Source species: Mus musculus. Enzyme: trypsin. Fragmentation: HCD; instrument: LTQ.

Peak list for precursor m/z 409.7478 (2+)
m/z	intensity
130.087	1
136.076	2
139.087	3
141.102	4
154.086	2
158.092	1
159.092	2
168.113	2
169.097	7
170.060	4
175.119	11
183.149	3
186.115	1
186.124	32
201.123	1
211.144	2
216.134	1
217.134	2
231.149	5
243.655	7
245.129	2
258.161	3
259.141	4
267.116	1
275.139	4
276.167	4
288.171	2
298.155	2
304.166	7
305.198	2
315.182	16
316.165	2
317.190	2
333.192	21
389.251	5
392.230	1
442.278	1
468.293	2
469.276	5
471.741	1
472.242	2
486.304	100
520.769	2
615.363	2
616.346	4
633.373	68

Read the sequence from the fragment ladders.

The precursor at m/z 409.7478, charge 2+, has a neutral mass of 817.481 Da.

The y series is read from the C-terminus and starts from water plus a proton (19.018):
y1 175.119: +156.101 = R
y2 276.167: +101.048 = T
y3 389.251: +113.084 = L/I
y4 486.304: +97.053 = P
y5 633.373: +147.069 = F
Delta (MH+ - last y): 185.12 = a gap that may be G + K (this step gives no order)

b series, read from the N-terminus, beginning at a proton (1.007):
b2 186.124: +185.117 = a gap that may be G + K (this step gives no order)
b3 333.192: +147.068 = F

Partial sequence: <gap 185.117>FPLTR. Read L as L or I.

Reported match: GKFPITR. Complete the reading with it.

185.117: GK, 185.116 by calculation
Peptide mass: 817.481 Da (calculated).

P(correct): 0.99
Fragment annotation: [(158.092, "y1-NH3"), (168.113, "b2-H2O"), (169.097, "b2-NH3"), (175.119, "y1"), (183.149, "internal-PI-CO"), (186.124, "b2"), (211.144, "internal-PI"), (217.134, "internal-FP-CO"), (243.655, "y4++"), (245.129, "internal-FP"), (259.141, "y2-NH3"), (276.167, "y2"), (305.198, "a3"), (315.182, "b3-H2O"), (316.165, "b3-NH3"), (317.190, "y5++"), (333.192, "b3"), (389.251, "y3"), (468.293, "y4-H2O"), (469.276, "y4-NH3"), (486.304, "y4"), (615.363, "y5-H2O"), (616.346, "y5-NH3"), (633.373, "y5")]